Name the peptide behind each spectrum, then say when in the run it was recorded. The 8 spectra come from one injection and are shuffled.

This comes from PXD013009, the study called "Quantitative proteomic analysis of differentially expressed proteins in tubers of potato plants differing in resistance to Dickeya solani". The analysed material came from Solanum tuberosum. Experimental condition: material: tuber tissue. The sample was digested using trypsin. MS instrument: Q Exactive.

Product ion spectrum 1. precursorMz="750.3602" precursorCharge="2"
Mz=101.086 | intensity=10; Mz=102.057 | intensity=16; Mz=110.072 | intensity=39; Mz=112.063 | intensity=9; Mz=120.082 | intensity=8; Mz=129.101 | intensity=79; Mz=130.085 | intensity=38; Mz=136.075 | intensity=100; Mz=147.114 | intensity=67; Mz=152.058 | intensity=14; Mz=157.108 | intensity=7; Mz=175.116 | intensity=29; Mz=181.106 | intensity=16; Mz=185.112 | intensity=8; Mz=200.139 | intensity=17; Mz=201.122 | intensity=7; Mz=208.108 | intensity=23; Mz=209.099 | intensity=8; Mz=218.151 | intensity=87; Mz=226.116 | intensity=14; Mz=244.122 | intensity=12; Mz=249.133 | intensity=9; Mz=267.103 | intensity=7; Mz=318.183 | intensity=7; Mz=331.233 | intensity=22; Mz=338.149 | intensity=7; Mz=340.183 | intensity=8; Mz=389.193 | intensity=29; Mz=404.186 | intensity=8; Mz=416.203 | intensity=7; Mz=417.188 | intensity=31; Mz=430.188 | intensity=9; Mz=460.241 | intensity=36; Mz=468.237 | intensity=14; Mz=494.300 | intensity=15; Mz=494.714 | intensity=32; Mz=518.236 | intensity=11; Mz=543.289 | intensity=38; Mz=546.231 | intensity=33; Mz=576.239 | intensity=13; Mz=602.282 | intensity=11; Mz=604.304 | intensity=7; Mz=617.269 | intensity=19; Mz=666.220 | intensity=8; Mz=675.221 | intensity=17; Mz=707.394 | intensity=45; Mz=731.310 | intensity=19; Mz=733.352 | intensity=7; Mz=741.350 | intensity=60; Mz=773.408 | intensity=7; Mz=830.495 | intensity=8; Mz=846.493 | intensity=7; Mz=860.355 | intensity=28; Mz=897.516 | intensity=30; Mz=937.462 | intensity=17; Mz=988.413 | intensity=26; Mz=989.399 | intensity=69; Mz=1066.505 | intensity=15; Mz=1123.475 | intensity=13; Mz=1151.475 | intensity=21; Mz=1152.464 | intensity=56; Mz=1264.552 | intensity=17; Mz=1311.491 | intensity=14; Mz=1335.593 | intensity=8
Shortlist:
#1 QPAHEANEEYIAK [0.99]
Fragment assignments: y1 147.114; y2 218.151; y3 331.233; y4 494.300; y8 937.462; y9 1066.505; y10(2+) 602.282; b2 226.116; y1-18 129.101; y1-17 130.085; y2-18 200.139; y2-17 201.122; b2-18 208.108; b4-18 416.203; b4-17 417.188; b5-17 546.231; b6-17 617.269; b7-17 731.310; b8-17 860.355; b8-18(2+) 430.188; b9-18 988.413; b9-17 989.399; b9-18(2+) 494.714; b10-18 1151.475; b10-17 1152.464; b10-18(2+) 576.239; b11-18 1264.552; b12-18 1335.593; parent-18(2+) 741.350; internal AHE 338.149; imm H 110.072; imm Y 136.075
RT: 25.2 min

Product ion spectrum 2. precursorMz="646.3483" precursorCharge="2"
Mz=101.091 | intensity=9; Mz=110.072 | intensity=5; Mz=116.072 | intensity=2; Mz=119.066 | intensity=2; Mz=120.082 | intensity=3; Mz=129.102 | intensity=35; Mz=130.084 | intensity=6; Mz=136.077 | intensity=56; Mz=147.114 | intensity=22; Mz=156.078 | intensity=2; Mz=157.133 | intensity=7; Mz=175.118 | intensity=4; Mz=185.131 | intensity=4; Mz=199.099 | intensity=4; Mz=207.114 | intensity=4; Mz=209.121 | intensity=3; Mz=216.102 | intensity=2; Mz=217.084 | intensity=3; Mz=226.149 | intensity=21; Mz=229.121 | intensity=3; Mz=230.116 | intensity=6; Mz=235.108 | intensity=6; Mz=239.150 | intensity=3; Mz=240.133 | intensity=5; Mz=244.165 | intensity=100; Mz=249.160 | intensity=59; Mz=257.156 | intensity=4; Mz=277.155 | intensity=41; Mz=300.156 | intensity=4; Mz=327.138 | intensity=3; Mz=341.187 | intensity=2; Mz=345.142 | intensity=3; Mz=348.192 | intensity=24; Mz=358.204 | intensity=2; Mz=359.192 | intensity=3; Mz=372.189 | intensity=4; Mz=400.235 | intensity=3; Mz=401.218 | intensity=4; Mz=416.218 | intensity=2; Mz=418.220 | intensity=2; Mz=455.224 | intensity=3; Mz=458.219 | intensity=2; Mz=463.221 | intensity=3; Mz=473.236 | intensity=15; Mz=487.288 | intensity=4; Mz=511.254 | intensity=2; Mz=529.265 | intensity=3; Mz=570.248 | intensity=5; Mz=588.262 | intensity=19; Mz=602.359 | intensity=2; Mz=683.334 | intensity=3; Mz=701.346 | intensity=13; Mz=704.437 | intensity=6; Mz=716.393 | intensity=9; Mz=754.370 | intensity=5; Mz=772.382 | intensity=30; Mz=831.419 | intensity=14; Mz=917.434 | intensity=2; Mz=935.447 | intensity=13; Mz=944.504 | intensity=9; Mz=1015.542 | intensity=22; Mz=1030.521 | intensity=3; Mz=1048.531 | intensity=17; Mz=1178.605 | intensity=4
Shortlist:
#1 IYAIDTQKDPK [0.99]
Fragment assignments: y1 147.114; y2 244.165; y3 359.192; y4 487.288; y6 716.393; y7 831.419; y7(2+) 416.218; y8 944.504; y9 1015.542; y10 1178.605; b2 277.155; b3 348.192; b9 1048.531; y1-18 129.102; y1-17 130.084; b9-18 1030.521; a2 249.160; internal YA-28 207.114; internal DT 217.084; internal TQ 230.116; internal YA 235.108; internal AID 300.156; internal DTQ 345.142; internal QKD 372.189; internal YAID 463.221; internal DTQK 473.236; imm Y 136.077
RT: 32.4 min

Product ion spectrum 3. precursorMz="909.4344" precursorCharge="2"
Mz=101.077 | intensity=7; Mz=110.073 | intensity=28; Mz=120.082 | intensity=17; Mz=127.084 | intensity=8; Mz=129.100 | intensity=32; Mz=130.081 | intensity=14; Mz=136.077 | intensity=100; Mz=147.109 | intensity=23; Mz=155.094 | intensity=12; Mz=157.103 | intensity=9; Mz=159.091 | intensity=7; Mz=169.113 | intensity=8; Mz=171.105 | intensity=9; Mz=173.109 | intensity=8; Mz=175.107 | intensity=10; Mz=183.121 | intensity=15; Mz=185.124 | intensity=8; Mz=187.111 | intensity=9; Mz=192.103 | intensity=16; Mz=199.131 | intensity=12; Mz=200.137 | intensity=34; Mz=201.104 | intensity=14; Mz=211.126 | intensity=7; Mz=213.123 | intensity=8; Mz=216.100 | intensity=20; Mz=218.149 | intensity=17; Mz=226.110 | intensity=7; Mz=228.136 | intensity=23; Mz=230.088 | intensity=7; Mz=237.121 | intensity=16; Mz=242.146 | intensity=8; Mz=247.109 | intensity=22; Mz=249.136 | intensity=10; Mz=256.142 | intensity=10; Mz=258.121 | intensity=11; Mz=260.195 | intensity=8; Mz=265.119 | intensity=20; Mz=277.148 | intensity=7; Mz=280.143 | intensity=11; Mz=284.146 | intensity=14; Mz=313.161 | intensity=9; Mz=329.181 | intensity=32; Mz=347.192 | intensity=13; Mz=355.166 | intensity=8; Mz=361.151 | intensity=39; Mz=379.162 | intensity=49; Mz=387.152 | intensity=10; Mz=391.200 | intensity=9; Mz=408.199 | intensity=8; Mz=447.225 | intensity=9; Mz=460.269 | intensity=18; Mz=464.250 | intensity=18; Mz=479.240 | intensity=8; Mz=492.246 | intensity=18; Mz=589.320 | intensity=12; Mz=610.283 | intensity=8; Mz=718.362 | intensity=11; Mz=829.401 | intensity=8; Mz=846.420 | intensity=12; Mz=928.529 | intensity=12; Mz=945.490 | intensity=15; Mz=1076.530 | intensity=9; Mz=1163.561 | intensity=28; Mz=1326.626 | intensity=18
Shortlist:
#1 YTNLYSMVQEEIEAK [0.99]
Fragment assignments: y2 218.149; y3 347.192; y5 589.320; y6 718.362; y7 846.420; y8 945.490; y9 1076.530; y10 1163.561; y11 1326.626; b2 265.119; b3 379.162; b4 492.246; y2-18 200.137; y3-18 329.181; y7-17 829.401; b2-18 247.109; b3-18 361.151; a2 237.121; a4 464.250; internal NL 228.136; internal QEE 387.152; internal NLY 391.200; imm Y 136.077
RT: 115.9 min

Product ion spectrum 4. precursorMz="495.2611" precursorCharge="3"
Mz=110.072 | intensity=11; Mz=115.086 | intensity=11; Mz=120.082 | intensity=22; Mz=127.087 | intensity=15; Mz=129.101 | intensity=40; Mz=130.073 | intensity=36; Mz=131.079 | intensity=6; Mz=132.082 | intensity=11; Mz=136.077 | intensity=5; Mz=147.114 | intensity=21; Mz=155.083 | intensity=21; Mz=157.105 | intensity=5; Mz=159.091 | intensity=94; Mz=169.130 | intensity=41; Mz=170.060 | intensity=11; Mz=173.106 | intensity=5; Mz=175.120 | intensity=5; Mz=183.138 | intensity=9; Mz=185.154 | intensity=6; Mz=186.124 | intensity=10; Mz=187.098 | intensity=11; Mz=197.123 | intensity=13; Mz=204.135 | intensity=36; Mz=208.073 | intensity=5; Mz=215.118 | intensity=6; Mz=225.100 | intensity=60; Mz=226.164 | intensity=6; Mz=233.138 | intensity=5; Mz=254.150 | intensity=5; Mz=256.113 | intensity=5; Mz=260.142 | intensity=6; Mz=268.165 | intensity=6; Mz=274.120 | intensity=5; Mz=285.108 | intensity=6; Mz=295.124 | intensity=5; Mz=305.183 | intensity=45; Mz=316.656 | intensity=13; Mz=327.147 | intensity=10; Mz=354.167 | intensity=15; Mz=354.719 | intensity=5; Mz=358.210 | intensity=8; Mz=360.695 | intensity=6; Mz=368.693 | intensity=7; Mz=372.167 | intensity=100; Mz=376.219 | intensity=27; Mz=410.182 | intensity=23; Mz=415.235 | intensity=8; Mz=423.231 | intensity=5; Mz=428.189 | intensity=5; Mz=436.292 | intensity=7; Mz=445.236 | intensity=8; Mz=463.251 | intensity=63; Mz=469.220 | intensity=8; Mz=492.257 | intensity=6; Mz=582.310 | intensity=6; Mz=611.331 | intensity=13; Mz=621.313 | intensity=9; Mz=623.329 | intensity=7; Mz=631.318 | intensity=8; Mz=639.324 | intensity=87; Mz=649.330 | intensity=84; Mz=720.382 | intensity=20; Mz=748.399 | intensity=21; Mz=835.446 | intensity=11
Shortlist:
#1 SHFPLGPVWSATGK [0.99]
Fragment assignments: y1 147.114; y2 204.135; y3 305.183; y4 376.219; y5 463.251; y6 649.330; y7 748.399; y8(2+) 423.231; b2 225.100; b3 372.167; b4 469.220; b5 582.310; b6 639.324; b7(2+) 368.693; b8 835.446; y2-18 186.124; y4-18 358.210; y5-18 445.236; y6-18 631.318; y6-17(2+) 316.656; b6-18 621.313; a6 611.331; internal GP-28 127.087; internal GP 155.083; internal GPV 254.150; internal PLG 268.165; internal WS 274.120; internal FPLG 415.235; imm H 110.072; imm F 120.082; imm W 159.091
RT: 80.7 min

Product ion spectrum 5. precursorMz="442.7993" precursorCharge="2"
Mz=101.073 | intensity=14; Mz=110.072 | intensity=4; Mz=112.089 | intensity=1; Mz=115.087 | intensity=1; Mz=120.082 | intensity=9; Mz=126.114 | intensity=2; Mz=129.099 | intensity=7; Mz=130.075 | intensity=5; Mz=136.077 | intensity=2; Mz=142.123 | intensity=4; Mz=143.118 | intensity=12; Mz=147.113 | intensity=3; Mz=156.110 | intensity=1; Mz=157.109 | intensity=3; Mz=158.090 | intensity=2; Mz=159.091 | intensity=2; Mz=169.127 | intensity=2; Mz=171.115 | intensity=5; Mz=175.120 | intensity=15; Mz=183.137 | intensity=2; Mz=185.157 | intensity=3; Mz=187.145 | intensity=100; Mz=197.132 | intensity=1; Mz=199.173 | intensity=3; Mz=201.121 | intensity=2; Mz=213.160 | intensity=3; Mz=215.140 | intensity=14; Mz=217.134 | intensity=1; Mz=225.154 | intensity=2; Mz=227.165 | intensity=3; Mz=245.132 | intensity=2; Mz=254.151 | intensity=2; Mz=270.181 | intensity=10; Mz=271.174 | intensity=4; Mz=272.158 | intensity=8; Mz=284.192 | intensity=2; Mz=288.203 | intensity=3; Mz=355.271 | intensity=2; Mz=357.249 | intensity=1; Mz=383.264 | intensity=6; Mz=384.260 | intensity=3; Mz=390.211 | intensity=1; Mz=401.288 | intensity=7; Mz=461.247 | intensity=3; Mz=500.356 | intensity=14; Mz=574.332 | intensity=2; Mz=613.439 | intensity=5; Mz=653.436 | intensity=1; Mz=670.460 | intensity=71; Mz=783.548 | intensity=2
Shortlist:
#1 TLGLVLIR [0.99]
Fragment assignments: y1 175.120; y2 288.203; y3 401.288; y4 500.356; y5 613.439; y6 670.460; y7 783.548; b2 215.140; b3 272.158; y1-18 157.109; y1-17 158.090; y2-17 271.174; y3-17 384.260; y6-17 653.436; b2-18 197.132; b3-18 254.151; a2 187.145; internal LG-28 143.118; internal LG 171.115; internal LV 213.160; internal GLV 270.181; internal LGLV 383.264
RT: 87.8 min

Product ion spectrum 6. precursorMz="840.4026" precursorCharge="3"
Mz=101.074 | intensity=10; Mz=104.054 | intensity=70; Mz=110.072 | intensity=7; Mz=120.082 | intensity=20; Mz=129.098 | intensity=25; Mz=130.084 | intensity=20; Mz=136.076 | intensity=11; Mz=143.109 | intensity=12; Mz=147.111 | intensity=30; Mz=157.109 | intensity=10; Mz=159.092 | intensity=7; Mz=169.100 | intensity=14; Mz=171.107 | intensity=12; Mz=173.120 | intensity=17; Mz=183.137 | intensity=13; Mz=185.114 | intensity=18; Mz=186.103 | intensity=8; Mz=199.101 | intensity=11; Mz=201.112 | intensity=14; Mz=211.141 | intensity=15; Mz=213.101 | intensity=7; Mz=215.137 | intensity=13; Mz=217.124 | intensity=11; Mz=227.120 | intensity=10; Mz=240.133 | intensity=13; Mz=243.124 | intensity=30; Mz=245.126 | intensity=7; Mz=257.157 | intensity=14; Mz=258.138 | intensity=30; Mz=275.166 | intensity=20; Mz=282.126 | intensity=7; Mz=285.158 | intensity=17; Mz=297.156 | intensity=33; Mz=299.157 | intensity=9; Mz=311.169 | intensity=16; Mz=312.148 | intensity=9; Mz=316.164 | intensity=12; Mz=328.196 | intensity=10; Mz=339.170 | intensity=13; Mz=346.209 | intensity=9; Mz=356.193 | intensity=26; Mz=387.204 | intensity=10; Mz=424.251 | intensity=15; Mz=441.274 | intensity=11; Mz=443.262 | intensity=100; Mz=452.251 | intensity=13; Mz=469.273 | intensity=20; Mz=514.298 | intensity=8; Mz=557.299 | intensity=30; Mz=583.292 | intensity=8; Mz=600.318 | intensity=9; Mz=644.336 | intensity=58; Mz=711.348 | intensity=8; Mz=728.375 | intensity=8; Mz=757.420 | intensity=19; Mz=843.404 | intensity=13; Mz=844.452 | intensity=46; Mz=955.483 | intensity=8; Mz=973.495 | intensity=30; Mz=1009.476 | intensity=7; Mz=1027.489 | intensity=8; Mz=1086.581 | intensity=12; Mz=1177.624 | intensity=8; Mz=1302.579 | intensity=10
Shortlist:
#1 LGNALMQDPSMSGMLESLSNPAQK [0.99]
Fragment assignments: y1 147.111; y3 346.209; y4 443.262; y5 557.299; y6 644.336; y7 757.420; y8 844.452; y9 973.495; y10 1086.581; b3 285.158; b4 356.193; b5 469.273; b6 600.318; b7 728.375; b8 843.404; b10 1027.489; b13 1302.579; y3-18 328.196; y9-18 955.483; b4-17 339.170; b5-17 452.251; b6-17 583.292; b7-17 711.348; b10-18 1009.476; internal PAQ 297.156; imm M 104.054
RT: 116.6 min

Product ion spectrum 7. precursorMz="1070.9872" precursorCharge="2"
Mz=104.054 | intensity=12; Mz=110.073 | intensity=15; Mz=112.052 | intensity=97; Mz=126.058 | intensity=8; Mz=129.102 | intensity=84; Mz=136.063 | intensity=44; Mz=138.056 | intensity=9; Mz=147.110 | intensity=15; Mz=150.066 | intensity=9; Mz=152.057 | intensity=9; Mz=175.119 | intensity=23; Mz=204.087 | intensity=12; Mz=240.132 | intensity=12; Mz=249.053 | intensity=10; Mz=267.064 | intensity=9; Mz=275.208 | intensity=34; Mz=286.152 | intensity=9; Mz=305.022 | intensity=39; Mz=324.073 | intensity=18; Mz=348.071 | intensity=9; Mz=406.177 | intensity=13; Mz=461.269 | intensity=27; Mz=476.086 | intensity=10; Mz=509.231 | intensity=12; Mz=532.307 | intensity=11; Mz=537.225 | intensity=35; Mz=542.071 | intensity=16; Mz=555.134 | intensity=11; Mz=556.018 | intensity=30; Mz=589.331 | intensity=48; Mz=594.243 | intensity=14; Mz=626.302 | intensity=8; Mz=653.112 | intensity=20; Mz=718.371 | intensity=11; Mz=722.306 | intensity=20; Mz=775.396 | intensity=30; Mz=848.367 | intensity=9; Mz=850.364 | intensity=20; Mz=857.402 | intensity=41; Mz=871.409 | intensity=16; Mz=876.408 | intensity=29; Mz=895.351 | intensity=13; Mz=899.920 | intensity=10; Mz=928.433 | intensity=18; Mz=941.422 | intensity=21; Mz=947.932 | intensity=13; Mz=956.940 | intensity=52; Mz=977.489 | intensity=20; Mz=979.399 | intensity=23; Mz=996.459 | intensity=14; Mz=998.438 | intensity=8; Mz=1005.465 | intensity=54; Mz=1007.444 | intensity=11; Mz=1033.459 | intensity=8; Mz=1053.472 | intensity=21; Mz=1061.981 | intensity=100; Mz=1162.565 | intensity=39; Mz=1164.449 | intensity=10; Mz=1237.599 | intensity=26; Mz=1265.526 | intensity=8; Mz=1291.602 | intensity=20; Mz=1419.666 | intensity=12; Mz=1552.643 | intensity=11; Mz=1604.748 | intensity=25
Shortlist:
#1 MPGGGHGQQEGQTTGEGAGEKK [0.99]
Fragment assignments: y1 147.110; y2 275.208; y4 461.269; y5 532.307; y6 589.331; y7 718.371; y8 775.396; y10 977.489; y12 1162.565; y13 1291.602; y14 1419.666; y16 1604.748; y17(2+) 871.409; y18(2+) 899.920; y19(2+) 928.433; y20(2+) 956.940; y21(2+) 1005.465; b6 537.225; b7 594.243; b8 722.306; b9 850.364; b10 979.399; b13 1265.526; b16 1552.643; y1-18 129.102; y20-18(2+) 947.932; y21-18(2+) 996.459; a6 509.231; parent-18(2+) 1061.981; imm M 104.054; imm H 110.073
RT: 20.7 min

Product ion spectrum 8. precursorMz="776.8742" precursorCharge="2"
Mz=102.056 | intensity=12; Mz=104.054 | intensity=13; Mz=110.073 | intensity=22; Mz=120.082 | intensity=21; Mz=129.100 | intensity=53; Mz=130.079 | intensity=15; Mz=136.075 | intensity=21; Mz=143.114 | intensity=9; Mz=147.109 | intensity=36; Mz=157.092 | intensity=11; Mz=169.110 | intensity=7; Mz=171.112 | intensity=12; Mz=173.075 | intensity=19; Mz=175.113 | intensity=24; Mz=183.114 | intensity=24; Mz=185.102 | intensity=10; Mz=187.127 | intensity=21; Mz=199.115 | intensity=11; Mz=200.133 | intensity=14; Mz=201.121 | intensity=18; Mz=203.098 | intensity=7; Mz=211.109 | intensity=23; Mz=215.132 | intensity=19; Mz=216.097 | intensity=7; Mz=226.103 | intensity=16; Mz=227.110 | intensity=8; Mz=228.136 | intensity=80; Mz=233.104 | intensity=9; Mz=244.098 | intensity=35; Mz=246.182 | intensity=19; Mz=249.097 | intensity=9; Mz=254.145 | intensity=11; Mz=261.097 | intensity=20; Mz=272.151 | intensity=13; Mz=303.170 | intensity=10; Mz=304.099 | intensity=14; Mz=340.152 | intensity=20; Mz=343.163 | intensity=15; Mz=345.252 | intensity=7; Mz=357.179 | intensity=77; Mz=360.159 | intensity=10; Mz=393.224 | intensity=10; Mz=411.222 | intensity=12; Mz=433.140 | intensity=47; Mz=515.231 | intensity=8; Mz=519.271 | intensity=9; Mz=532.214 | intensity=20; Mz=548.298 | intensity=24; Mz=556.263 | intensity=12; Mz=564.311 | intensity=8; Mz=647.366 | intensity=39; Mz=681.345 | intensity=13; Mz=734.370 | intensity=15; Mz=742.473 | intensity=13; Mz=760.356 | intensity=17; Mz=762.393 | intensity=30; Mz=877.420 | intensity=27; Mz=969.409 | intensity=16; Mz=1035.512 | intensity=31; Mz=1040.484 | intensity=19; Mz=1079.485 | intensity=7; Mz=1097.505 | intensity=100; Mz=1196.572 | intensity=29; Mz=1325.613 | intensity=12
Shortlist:
#1 LNEVGYDDVGGMRK [0.99]
Fragment assignments: y5 548.298; y6 647.366; y7 762.393; y8 877.420; y9 1040.484; y10 1097.505; y11 1196.572; y12 1325.613; b2 228.136; b3 357.179; y10-18 1079.485; b2-17 211.109; b3-17 340.152; internal NEV 343.163; imm E 102.056; imm M 104.054; imm Y 136.075
RT: 46.5 min